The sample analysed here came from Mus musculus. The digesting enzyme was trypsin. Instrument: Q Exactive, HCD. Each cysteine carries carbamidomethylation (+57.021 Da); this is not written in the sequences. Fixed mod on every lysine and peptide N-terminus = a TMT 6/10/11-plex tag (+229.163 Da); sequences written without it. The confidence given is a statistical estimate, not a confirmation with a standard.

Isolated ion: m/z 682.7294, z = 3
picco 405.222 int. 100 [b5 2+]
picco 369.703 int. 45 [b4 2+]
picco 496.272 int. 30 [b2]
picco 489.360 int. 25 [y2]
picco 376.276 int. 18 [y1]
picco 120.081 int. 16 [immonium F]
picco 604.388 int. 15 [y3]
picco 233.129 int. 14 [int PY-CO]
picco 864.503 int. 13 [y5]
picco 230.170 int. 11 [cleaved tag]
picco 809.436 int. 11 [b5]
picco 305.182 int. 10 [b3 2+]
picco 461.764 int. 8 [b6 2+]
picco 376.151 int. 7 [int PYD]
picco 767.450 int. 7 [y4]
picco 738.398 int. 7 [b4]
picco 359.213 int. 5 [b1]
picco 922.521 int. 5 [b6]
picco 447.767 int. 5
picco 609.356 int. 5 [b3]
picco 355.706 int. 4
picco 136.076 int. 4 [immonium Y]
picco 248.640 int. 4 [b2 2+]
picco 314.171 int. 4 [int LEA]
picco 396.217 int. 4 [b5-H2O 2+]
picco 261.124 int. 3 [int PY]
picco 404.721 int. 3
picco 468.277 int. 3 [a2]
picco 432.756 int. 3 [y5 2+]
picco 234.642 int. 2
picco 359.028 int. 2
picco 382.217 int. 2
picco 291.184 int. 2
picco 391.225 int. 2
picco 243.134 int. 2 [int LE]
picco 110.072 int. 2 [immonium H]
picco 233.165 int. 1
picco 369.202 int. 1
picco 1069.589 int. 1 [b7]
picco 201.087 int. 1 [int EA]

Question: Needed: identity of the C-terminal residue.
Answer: Lysine (K).

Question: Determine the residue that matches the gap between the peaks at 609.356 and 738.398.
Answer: Taking the difference yields 129.042, in agreement with glutamate (E), residue mass 129.043.

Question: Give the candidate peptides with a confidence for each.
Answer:
1) EHLEALFLPYDLK, 99%

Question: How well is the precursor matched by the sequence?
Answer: The m/z calculates to 682.7274, so the error is +3.0 ppm.

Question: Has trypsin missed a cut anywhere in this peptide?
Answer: No, none.